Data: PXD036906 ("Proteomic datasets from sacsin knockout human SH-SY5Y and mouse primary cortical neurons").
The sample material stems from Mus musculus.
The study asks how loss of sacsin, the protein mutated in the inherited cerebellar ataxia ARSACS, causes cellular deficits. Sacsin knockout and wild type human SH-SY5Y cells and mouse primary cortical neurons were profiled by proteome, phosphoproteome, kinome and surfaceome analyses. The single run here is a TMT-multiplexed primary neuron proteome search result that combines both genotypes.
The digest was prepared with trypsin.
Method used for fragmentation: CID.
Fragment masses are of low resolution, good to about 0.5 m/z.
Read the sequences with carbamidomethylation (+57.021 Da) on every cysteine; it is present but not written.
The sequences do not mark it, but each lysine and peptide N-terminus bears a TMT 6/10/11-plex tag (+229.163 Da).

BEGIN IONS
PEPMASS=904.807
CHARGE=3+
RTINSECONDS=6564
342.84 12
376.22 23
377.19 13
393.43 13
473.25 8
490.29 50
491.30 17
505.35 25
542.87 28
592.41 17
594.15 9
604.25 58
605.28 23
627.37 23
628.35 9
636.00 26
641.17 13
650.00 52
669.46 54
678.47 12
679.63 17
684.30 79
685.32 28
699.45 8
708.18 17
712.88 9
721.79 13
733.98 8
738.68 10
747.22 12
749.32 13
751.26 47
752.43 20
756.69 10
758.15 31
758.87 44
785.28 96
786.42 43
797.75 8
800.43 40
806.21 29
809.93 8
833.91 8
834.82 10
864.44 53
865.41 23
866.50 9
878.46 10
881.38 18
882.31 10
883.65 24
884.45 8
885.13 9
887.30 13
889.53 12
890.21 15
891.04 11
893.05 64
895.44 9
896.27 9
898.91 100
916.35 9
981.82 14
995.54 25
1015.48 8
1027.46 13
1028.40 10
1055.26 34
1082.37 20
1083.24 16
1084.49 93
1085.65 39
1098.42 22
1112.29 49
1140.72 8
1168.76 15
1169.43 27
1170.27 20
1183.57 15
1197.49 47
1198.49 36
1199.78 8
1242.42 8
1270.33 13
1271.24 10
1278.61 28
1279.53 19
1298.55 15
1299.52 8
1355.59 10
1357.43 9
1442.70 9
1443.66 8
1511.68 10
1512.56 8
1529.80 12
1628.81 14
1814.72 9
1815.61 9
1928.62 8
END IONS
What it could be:
- FGAVFLW(diox)DTGSSVGEITGHNK | 0.90
Mods: dioxidation on W7; Monoisotopic mass: 2711.3961 Da; Intensity explained: 61%; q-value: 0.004; Observed mass: 2711.399 Da
Matched peaks:
y4(2+): 342.84
y1: 376.22
y2-NH3: 473.25
y2: 490.29
y2+i: 491.30
y8(2+): 542.87
y9(2+): 592.41
b4: 604.25
b4+i: 605.28
y3: 627.37
y3+i: 628.35
y10(2+): 636.00
b10-H2O(2+): 669.46
b10(2+): 678.47
y4: 684.30
y4+i: 685.32
b11-H2O(2+): 712.88
b11(2+): 721.79
y13-H2O(2+): 749.32
b5: 751.26
b5+i: 752.43
y13(2+): 758.87
y5: 785.28
y5+i: 786.42
b6: 864.44
b6+i: 865.41
y6-NH3: 881.38
y6-NH3+i: 882.31
b17(2+): 1015.48
y7: 1027.46
y7+i: 1028.40
y17(2+): 1055.26
b7: 1082.37
b7+i: 1083.24
y8: 1084.49
y8+i: 1085.65
b19(2+): 1112.29
y20(2+) or b20(2+): 1168.76
y9: 1183.57
b8: 1197.49
b8+i: 1198.49
b9: 1298.55
b9+i: 1299.52
b10: 1355.59
b11: 1442.70
b11+i: 1443.66
b12-H2O: 1511.68
b12-H2O+i: 1512.56
b13: 1628.81
b15: 1814.72
b15+i: 1815.61